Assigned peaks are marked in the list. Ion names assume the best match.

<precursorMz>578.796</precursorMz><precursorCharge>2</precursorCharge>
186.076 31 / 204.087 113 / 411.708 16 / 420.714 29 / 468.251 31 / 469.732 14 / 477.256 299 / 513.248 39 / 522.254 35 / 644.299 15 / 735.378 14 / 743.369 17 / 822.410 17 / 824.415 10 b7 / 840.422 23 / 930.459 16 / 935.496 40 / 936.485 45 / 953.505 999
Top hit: LPDQEQLNSL (confidence 60%)

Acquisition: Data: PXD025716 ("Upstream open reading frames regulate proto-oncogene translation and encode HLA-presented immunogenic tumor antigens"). Derived from Homo sapiens. No protease digestion was performed before the peptides were measured. Peptide fragmentation: CID.